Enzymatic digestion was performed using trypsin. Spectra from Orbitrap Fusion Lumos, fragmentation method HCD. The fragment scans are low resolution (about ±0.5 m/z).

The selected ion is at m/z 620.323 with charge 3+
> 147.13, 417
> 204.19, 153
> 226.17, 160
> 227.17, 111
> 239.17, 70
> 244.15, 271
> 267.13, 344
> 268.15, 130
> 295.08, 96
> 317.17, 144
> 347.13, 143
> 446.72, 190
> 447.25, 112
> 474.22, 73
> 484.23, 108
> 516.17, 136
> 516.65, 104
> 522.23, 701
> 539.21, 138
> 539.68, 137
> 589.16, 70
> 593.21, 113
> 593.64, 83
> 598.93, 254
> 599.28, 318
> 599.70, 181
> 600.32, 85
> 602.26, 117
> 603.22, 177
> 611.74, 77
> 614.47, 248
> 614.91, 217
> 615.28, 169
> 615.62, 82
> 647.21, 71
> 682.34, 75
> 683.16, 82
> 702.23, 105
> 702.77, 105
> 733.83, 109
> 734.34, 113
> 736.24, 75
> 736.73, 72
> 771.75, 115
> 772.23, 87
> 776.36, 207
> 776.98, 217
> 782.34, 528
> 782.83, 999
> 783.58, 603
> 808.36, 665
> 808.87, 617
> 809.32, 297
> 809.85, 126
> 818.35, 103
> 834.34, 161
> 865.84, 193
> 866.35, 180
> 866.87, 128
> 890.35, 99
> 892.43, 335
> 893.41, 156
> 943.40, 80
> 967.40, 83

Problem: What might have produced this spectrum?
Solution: KDPDINM[Oxidation]HPLFFALGK
Reliability: 0.99

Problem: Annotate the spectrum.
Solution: y1 = 147.13 | y2 = 204.19 | b2-H2O = 226.17 | b2 = 244.15 | y3 = 317.17 | y8^2+ = 446.72 | b8^2+ = 484.23 | precursor-H2O^3+ = 614.47 | y6 = 682.34 | b6 = 683.16 | y12^2+ = 702.77 | b12^2+ = 736.24 | b13^2+ = 771.75 | y14^2+ = 808.36 | y15^2+ = 865.84 | y8 = 892.43 | y8 13C = 893.41 | b8 = 967.40